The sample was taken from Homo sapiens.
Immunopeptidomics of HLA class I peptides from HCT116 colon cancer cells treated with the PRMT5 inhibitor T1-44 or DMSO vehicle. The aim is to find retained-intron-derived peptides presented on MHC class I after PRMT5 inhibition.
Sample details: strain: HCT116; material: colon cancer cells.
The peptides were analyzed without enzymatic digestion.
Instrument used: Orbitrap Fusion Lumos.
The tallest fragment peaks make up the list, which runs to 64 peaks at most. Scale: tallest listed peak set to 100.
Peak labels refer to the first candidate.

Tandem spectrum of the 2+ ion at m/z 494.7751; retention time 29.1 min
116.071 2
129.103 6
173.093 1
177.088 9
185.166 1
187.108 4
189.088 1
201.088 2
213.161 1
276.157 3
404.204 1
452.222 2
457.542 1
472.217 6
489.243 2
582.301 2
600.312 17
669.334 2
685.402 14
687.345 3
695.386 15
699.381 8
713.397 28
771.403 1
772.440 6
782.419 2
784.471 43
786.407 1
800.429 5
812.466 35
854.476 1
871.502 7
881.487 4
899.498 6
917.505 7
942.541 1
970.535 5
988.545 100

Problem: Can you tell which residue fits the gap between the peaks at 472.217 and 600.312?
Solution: Measured gap 128.095 versus residue mass 128.095: a match to lysine (K).

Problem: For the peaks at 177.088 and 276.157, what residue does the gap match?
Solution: gap=99.069; residue=valine (V); residue mass=99.068

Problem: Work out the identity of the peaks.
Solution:
177.088: y_2 +SA
276.157: y_3 +V
472.217: b_4
600.312: b_5 +K
713.397: b_6 +I
812.466: b_7 +V
899.498: b_8 +S
582.301: b_5-H2O
695.386: b_6-H2O
881.487: b_8-H2O
685.402: a_6
784.471: a_7
871.502: a_8
988.545: p

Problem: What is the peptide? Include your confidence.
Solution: READKIVSA - 0.99

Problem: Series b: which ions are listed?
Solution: b4, b5, b6, b7 and b8.

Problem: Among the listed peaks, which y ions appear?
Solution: y2 and y3.

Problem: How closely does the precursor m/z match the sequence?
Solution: Theoretical m/z 494.7747; mass error +0.7 ppm.

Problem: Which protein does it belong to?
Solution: Leptin receptor (LEPR, P48357), residues 282 to 290.